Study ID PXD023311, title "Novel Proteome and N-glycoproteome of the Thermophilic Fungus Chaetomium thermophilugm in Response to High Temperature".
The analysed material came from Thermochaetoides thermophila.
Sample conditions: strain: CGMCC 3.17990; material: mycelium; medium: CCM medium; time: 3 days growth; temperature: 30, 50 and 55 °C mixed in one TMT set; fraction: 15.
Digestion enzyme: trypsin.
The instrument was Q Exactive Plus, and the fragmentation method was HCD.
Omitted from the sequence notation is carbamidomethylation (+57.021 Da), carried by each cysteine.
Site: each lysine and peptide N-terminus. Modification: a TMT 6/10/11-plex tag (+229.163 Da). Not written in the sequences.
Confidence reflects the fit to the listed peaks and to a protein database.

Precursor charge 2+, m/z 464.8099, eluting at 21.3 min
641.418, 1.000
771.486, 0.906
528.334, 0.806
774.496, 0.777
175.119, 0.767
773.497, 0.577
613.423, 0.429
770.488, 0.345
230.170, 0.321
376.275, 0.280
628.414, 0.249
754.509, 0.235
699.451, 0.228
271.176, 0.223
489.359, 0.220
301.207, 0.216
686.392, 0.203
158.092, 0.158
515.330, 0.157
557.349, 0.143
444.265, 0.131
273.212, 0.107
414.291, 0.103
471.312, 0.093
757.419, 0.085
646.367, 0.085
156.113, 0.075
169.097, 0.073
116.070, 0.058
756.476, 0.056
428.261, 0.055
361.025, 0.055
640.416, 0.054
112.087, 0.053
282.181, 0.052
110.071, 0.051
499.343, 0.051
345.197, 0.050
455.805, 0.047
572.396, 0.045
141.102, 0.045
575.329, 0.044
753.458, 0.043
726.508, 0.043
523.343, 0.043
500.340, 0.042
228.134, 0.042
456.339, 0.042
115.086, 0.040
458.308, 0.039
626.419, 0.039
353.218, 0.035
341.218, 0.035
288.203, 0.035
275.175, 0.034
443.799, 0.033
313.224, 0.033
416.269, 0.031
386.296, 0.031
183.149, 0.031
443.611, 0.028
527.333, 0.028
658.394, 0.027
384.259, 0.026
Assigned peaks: 175.119 y(1) +R, 288.203 y(2) +L, 458.308 y(4) +GI, 515.330 y(5) +G, 628.414 y(6) +L, 301.207 b(1) +A, 414.291 b(2) +L, 471.312 b(3) +G, 528.334 b(4) +G, 641.418 b(5) +I, 754.509 b(6) +L, 158.092 y(1)-17, 271.176 y(2)-17, 384.259 y(3)-17, 273.212 a(1), 386.296 a(2), 500.340 a(4), 613.423 a(5), 726.508 a(6), 455.805 p-18^2, 228.134 internal-LGG, 341.218 internal-LGGI, 112.087 imm. R-17, 230.170 whole tag
Candidates:
1. ALGGILR (confident, 99%)
Elemental formula: C39[13C]4H78N11[15N]O10
Calculated monoisotopic mass: 927.6068 Da
Precursor mass error: -1.7 ppm
Share of listed intensity explained: 50%
Backbone bonds with an ion: 6 of 6
Protein match: Probable 26S proteasome regulatory subunit p27 (CTHT_0053980, G0SBL2)
Position in protein: 46-52
Observed mass: 927.605 Da